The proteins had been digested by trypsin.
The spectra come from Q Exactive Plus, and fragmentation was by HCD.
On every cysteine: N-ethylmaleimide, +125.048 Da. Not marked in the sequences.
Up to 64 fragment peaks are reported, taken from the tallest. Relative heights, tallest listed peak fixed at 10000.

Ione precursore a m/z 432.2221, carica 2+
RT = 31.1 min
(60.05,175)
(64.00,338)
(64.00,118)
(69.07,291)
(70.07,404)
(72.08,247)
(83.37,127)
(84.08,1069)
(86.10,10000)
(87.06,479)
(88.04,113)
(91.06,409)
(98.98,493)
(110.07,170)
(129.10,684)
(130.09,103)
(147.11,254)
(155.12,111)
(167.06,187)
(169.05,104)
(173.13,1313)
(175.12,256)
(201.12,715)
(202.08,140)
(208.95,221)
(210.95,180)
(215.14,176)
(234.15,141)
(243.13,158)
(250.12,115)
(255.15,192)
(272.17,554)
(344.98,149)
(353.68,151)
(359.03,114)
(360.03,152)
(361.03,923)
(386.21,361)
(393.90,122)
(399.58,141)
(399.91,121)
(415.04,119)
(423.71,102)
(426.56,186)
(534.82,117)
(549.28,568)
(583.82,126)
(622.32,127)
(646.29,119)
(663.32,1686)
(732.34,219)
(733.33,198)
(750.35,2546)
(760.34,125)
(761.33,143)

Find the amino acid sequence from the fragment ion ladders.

For precursor m/z 432.2221 and charge 2+: neutral mass 862.430 Da.

y-ion ladder, read starting at the C-terminus, from H2O plus a proton (19.018):
y1 175.12: +156.10 = R
y2 272.17: +97.05 = P
y3 386.21: +114.04 = N
y4 549.28: +163.07 = Y
y5 663.32: +114.04 = N
y6 750.35: +87.03 = S
Remaining mass between the last y ion and MH+: 113.09 = L/I

Answer: the peptide is ISNYNPR, with calculated mass 862.430 Da. The ladders do not distinguish L from I.

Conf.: confident, 99%
Explained peaks: 86.10 = imm. L/I; 750.35 = y6; 663.32 = y5; 173.13 = a2; 201.12 = b2; 549.28 = y4; 272.17 = y2; 87.06 = imm. N; 70.07 = imm. P; 386.21 = y3; 175.12 = y1; 732.34 = y6-H2O; 733.33 = y6-NH3; 255.15 = y2-NH3; 60.05 = imm. S; 202.08 = int(SN); 646.29 = y5-NH3; 423.71 = prec-NH3 2+